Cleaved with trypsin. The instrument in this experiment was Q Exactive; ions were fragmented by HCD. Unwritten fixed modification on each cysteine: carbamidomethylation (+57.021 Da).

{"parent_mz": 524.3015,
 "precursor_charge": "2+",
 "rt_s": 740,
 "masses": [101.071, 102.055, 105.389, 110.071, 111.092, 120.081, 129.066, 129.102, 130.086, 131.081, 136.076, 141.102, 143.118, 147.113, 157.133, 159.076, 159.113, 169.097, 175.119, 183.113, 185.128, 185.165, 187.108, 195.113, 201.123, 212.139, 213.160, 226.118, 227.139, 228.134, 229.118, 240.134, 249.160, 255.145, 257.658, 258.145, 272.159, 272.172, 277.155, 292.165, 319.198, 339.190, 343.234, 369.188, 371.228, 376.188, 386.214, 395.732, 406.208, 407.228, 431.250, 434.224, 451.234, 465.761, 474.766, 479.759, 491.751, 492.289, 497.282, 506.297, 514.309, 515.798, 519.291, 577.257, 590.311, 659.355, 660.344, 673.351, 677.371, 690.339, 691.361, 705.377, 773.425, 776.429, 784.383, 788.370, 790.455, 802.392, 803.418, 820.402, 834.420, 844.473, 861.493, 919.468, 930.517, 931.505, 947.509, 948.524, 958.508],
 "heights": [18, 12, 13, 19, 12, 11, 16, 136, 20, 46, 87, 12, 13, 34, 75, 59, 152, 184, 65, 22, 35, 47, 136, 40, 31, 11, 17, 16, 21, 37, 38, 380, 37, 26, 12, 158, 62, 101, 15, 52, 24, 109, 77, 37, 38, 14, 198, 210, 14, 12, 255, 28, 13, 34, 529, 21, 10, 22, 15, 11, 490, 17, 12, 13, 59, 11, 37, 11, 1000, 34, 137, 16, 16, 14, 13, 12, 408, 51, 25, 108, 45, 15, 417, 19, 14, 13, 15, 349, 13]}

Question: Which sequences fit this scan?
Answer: VSALYKNPR, 99%

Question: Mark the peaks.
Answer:
131.081	int. SA-28
136.076	immonium Y
157.133	int. AL-28
159.076	int. SA
159.113	a2
169.097	b2-18
175.119	y1
185.128	int. AL
187.108	b2
240.134	b3-18
249.160	int. LY-28
255.145	y2-17
257.658	y4(2+)
258.145	b3
272.159	int. SAL
272.172	y2
277.155	int. LY
292.165	int. YK
339.190	y5(2+)
343.234	a4
369.188	y3-17
371.228	b4
386.214	y3
395.732	y6(2+)
406.208	int. YKN
431.250	y7(2+)
465.761	y8-18(2+)
474.766	y8(2+)
497.282	y4-17
514.309	y4
519.291	int. LYKN
660.344	y5-17
677.371	y5
773.425	y6-17
776.429	b7
790.455	y6
844.473	y7-17
861.493	y7
930.517	y8-18
931.505	y8-17
948.524	y8

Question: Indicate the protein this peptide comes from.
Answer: Glycogen phosphorylase, muscle form (PYGM, P11217), residues 788 to 796; it is shared, with other genes numbering 1.

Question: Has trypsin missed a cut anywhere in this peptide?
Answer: 1 in total, after K6.

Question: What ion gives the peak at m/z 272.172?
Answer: Peak at m/z 272.172, assigned y2: the last 2 residues (PR), charge 1+.

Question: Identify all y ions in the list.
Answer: y1, y2, y3, y4, y5, y6, y7 and y8.